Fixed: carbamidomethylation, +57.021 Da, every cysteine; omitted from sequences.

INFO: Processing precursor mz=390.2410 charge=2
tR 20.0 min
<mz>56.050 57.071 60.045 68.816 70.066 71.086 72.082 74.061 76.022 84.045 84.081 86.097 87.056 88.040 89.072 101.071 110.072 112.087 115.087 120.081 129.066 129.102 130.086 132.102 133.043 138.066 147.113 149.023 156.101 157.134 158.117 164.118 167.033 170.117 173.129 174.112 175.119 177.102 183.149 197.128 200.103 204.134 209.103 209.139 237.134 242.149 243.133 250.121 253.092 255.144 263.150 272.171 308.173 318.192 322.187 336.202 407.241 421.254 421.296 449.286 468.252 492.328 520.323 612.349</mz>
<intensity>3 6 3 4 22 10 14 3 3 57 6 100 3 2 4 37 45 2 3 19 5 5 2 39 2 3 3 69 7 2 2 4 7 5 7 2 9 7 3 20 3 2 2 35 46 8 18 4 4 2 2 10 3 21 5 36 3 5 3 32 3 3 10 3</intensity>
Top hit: HVVLAQL
Est. probability: 0.95
Next best: n/a
Calculated monoisotopic mass: 778.4701 Da
Precursor error: -3.4 ppm
Backbone bonds with an ion: 5 of 6
Protein match: Interleukin-18-binding protein (IL18BP, O95998)
Position in protein: 162-168
Organism: Homo sapiens
Peptide ends: one end was not made by the enzyme
Assigned peaks: {"86.097": "imm(L/I)", "84.045": "imm(Q-NH3)", "237.134": "b2", "110.072": "imm(H)", "132.102": "y1", "101.071": "imm(Q)", "336.202": "b3", "209.139": "a2", "449.286": "b4", "318.192": "b3-H2O", "243.133": "y2-NH3", "72.082": "imm(V)", "520.323": "b5", "242.149": "y2-H2O", "492.328": "a5", "200.103": "internal AQ"}

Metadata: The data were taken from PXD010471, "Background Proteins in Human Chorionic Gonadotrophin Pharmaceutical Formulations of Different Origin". Sampled organism(s): Homo sapiens. Protein digestion was performed with trypsin. MS instrument: Q Exactive | fragmentation: HCD.